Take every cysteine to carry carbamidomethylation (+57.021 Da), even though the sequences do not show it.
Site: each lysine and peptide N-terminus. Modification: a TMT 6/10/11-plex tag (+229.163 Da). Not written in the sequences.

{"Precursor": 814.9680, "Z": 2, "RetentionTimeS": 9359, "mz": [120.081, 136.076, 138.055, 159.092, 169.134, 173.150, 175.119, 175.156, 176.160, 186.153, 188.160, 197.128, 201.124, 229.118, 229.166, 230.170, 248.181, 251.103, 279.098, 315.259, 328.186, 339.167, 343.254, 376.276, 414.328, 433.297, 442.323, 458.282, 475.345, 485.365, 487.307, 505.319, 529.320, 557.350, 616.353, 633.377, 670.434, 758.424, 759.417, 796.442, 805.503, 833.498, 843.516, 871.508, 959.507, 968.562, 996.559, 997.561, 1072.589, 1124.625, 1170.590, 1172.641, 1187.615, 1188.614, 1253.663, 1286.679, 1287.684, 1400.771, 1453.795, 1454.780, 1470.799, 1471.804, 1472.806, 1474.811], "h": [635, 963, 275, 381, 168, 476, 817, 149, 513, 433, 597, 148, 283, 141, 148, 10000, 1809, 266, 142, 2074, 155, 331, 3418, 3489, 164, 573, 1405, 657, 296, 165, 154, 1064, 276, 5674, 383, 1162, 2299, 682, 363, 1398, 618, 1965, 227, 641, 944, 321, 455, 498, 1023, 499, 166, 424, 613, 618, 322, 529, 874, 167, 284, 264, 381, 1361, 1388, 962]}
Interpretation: LVDLYYQEK
Confidence: firm, 99%
PTMs: only the fixed ones
Chemical formula: C71[13C]8H123N13[15N]2O21
Share of listed intensity explained: 71%
Backbone bonds with an ion: 8 of 8
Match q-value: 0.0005
Source protein: Superkiller complex protein 3 (SKIC3, Q6PGP7)
Protein's organism: Homo sapiens
Identified fragments: [(376.276, "y1"), (505.319, "y2"), (633.377, "y3"), (796.442, "y4"), (959.507, "y5"), (1072.589, "y6"), (1187.615, "y7"), (1286.679, "y8"), (343.254, "b1"), (442.323, "b2"), (557.350, "b3"), (670.434, "b4"), (833.498, "b5"), (996.559, "b6"), (1124.625, "b7"), (1253.663, "b8"), (487.307, "y2-H2O"), (616.353, "y3-NH3"), (1170.590, "y7-NH3"), (315.259, "a1"), (414.328, "a2"), (805.503, "a5"), (968.562, "a6"), (201.124, "internal DL-CO"), (229.118, "internal DL"), (328.186, "internal VDL"), (136.076, "immonium Y"), (230.170, "cleaved tag"), (997.561, "b6 13C"), (1188.614, "y7 13C")]

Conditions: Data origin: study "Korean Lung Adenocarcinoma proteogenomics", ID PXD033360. Organism of origin: Homo sapiens. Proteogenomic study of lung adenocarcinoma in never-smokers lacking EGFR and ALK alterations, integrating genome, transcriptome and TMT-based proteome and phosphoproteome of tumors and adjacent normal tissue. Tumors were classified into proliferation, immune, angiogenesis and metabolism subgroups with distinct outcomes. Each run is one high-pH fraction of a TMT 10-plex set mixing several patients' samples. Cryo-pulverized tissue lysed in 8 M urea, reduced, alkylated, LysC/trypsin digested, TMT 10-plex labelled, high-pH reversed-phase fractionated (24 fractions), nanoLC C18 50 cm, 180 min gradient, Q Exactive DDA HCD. Sample details: material: lung tissue; clinical group: never-smoker lung adenocarcinoma without EGFR or ALK alteration; extract: tryptic peptides, high-pH reversed-phase fraction, global proteome; fraction: 7. The enzyme used for digestion was trypsin. Which instrument and fragmentation? Q Exactive and HCD.